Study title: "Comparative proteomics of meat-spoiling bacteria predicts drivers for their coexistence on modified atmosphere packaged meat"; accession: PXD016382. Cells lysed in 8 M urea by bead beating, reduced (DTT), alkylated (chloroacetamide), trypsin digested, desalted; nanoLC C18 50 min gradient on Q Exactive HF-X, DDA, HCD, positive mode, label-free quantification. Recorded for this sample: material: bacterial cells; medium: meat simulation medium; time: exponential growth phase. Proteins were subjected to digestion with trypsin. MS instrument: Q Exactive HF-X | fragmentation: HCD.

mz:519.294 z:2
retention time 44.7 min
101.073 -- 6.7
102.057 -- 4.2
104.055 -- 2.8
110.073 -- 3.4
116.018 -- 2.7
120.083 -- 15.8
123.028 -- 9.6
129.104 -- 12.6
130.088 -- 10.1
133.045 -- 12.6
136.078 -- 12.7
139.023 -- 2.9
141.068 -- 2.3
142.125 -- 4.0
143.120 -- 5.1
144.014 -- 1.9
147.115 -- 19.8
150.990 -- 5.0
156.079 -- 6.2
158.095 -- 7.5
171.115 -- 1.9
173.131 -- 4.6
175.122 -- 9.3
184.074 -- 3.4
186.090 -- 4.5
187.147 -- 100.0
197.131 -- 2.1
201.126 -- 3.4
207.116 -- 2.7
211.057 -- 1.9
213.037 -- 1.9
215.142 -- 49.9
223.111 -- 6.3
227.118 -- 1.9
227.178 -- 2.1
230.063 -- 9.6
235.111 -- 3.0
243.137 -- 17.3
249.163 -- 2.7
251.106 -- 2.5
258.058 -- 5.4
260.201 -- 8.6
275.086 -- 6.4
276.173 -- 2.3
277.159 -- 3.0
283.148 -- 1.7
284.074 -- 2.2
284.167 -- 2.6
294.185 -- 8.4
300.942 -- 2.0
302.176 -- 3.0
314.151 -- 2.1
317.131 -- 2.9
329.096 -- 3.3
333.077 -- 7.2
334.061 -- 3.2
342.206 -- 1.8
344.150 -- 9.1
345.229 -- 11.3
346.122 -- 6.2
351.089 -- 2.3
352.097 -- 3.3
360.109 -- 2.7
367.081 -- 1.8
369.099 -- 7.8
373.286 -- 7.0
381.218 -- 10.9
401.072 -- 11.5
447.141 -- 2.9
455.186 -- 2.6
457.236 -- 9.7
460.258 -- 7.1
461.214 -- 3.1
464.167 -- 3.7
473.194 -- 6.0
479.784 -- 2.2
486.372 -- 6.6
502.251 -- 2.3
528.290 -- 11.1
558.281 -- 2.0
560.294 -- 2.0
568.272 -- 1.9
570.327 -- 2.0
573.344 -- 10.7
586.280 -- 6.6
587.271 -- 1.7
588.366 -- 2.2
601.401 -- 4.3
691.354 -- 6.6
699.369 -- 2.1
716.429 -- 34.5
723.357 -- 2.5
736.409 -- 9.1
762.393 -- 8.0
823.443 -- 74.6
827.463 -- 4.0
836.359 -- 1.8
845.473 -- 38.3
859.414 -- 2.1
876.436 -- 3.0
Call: TISYLDAVR, probability 99%
Modifications: none | Chemical formula: C46H76N12O15 | Cleavages seen: 6 of 8 | Measured neutral mass: 1036.573 Da | Order not shown by the fragments: T1-I2, A7-V8
Interpreted peaks: 175.12 y1+ +R | 345.23 y3+ +AV | 460.26 y4+ +D | 573.34 y5+ +L | 736.41 y6+ +Y | 823.44 y7+ +S | 215.14 b2+ +TI | 302.18 b3+ +S | 158.10 y1-NH3+ | 197.13 b2-H2O+ | 284.17 b3-H2O+ | 187.15 a2+ | 136.08 imm(Y)